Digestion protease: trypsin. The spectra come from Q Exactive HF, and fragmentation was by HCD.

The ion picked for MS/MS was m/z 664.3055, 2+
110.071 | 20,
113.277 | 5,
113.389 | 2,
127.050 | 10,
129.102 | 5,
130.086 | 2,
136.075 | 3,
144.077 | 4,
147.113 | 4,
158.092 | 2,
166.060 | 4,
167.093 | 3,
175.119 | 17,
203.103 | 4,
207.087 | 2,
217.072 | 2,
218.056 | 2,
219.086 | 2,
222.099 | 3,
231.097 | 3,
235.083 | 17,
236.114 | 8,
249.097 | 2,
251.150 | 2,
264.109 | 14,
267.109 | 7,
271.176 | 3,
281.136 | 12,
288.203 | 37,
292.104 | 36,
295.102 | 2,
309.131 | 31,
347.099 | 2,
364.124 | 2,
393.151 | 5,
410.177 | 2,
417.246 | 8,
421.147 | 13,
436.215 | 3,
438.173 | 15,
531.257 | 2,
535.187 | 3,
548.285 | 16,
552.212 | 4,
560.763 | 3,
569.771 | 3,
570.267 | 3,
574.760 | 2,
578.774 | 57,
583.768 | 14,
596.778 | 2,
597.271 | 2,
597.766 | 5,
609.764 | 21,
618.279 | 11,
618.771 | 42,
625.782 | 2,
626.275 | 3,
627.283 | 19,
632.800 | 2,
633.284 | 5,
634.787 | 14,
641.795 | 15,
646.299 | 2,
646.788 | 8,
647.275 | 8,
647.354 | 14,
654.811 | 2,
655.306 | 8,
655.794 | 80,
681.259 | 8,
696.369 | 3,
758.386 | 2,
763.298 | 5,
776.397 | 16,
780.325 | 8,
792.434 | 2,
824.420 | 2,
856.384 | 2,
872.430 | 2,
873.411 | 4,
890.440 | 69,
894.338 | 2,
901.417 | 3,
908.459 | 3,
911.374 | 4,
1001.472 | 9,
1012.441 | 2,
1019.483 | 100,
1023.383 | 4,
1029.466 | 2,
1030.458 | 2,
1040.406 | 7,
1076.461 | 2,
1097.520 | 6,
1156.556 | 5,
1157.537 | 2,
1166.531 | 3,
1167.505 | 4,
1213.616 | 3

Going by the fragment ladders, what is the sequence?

For the precursor at m/z 664.3055 in charge state 2+, the neutral mass is 1326.596 Da.

From a start of water plus a proton (19.018), the y ions read from the C-terminal end:
y1 175.119: +156.101 = R
y2 288.203: +113.084 = L/I
y3 417.246: +129.043 = E
y4 548.285: +131.039 = M
y5 647.354: +99.069 = V
y6 776.397: +129.043 = E
y7 890.440: +114.043 = N
y8 1019.483: +129.043 = E
The last y ion falls 308.12 short of MH+, which corresponds to a gap, not read here

b series | from N-terminus | start H+ (1.007):
b 309.131: +308.124 = a gap, not read here
b 438.173: +129.042 = E
b 552.212: +114.039 = N
b 681.259: +129.047 = E
b 780.325: +99.066 = V
b 911.374: +131.049 = M
b 1040.406: +129.032 = E
The whole peptide (MH+ - H2O) lies 269.19 above the last b ion, matching possibly L/I + R (order not shown)

Together the steps give <gap 308.124>ENEVMELR, with each open stretch written as its mass. Mass does not tell L from I, so L stands for either.

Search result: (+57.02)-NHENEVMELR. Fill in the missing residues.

Gap 308.124 -> (+57.02)-NH (308.123)
Peptide mass: 1326.599 Da (calculated).

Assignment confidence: probable
Ion assignments: H immonium at 110.071, a1 at 144.077, y1-NH3 at 158.092, y1 at 175.119, internal HE-H2O at 249.097, internal HE at 267.109, y2-NH3 at 271.176, a2 at 281.136, y2 at 288.203, b2-NH3 at 292.104, b2 at 309.131, a3 at 410.177, y3 at 417.246, b3-NH3 at 421.147, b3 at 438.173, y4-NH3 at 531.257, b4-NH3 at 535.187, y4 at 548.285, b4 at 552.212, y9-H2O²⁺ at 569.771, y9-NH3²⁺ at 570.267, y9²⁺ at 578.774, y5 at 647.354, parent-H2O²⁺ at 655.306, parent-NH3²⁺ at 655.794, b5 at 681.259, y6-H2O at 758.386, b6-NH3 at 763.298, y6 at 776.397, b6 at 780.325, y7-H2O at 872.430, y7-NH3 at 873.411, y7 at 890.440, b7-NH3 at 894.338, b7 at 911.374, y8-H2O at 1001.472, y8 at 1019.483, b8-NH3 at 1023.383, b8 at 1040.406